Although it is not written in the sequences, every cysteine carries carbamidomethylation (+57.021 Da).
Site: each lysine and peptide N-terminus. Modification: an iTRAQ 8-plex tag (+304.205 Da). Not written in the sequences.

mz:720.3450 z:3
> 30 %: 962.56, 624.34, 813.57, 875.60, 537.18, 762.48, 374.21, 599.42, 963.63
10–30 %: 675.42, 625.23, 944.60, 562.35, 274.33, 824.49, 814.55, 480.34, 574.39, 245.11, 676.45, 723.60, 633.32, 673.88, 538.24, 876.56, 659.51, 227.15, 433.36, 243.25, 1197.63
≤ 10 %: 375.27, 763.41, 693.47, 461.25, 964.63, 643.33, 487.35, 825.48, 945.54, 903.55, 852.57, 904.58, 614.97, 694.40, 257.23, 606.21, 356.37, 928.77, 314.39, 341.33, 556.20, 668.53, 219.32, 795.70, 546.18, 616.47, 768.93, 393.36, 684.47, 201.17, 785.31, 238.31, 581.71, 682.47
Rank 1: QEAELSPEM(ox)ISSGSW(diox)R
Estimated probability: 65%
Next best: QEAELSP(ox)EMISSGSW(diox)R (prob. 25%)
Same sequence; the site is what is uncertain.
Precursor neutral mass: 2158.013 Da
Peak annotations for the leading candidate: [(962.56, "b6"), (624.34, "y5"), (875.60, "b5"), (537.18, "y4"), (762.48, "b4"), (599.42, "y10^2"), (963.63, "b6 M+1"), (625.23, "y5 M+1"), (944.60, "b6-18"), (562.35, "b2"), (824.49, "y7"), (480.34, "y3"), (633.32, "b3"), (538.24, "y4 M+1"), (876.56, "b5 M+1"), (659.51, "b9-18^2"), (433.36, "b1"), (1197.63, "y10"), (763.41, "b4 M+1"), (825.48, "y7 M+1"), (356.37, "y6^2"), (668.53, "b9^2"), (616.47, "b3-17"), (393.36, "y2")]

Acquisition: The sample is from Rattus rattus. Digested with trypsin. Precursors were fragmented using CID; instrument: LTQ Orbitrap Velos. MS2 resolution: low (0.5 m/z tolerance).